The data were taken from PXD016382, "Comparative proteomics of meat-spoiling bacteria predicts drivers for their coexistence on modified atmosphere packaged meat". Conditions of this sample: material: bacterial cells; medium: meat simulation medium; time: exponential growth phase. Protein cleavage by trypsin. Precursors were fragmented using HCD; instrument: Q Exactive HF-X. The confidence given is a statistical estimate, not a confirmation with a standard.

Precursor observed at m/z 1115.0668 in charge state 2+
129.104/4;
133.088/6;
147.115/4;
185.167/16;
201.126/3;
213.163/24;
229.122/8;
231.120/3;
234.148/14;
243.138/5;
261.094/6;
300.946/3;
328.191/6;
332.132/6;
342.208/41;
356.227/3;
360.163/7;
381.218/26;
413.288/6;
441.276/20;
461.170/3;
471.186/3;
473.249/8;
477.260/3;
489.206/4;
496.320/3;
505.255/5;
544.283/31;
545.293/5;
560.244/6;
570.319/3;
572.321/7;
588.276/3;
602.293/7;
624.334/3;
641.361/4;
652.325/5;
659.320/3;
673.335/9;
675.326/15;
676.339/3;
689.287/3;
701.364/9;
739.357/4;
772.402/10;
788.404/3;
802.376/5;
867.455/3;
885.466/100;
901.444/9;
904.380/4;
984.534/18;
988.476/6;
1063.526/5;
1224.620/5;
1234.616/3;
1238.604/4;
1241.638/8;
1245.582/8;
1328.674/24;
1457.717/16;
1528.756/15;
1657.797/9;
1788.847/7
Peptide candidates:
  LVEVMEAESQEVPLMYFSK [90%]
Modified residues: none
Molecular formula: C100H157N21O32S2
Calculated mass: 2228.0745 Da
Share of listed intensity explained: 81%
Bond coverage: 15 of 18
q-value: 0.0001
Protein's organism: Carnobacterium divergens
Observed mass: 2228.119 Da
Residues whose order the peaks leave open: L1-V2, Q10-E11, P13-L14
Matched peaks:
129.104/4 (y1-H2O+);
133.088/6 (?);
147.115/4 (y1+);
185.167/16 (a2+);
201.126/3 (internal-VE-CO);
213.163/24 (b2+);
229.122/8 (internal-VE);
231.120/3 (internal-VM);
234.148/14 (y2+);
243.138/5 (?);
261.094/6 (internal-ME);
300.946/3 (?);
328.191/6 (internal-VEV);
332.132/6 (internal-MEA);
342.208/41 (b3+);
356.227/3 (?);
360.163/7 (internal-EVM);
381.218/26 (y3+);
413.288/6 (?);
441.276/20 (b4+);
461.170/3 (?);
471.186/3 (?);
473.249/8 (?);
477.260/3 (?);
489.206/4 (internal-EVME);
496.320/3 (?);
505.255/5 (internal-PLMY);
544.283/31 (y4+);
545.293/5 (?);
560.244/6 (?);
570.319/3 (?);
572.321/7 (b5+);
588.276/3 (?);
602.293/7 (?);
624.334/3 (?);
641.361/4 (?);
652.325/5 (internal-PLMYF);
659.320/3 (?);
673.335/9 (?);
675.326/15 (y5+);
676.339/3 (?);
689.287/3 (?);
701.364/9 (b6+);
739.357/4 (internal-PLMYFS);
772.402/10 (b7+);
788.404/3 (?);
802.376/5 (?);
867.455/3 (y7-H2O+);
885.466/100 (y7+);
901.444/9 (b8+);
904.380/4 (?);
984.534/18 (y8+);
988.476/6 (b9+);
1063.526/5 (?);
1224.620/5 (y10-NH3+);
1234.616/3 (?);
1238.604/4 (?);
1241.638/8 (y10+);
1245.582/8 (b11+);
1328.674/24 (y11+);
1457.717/16 (y12+);
1528.756/15 (y13+);
1657.797/9 (y14+);
1788.847/7 (y15+)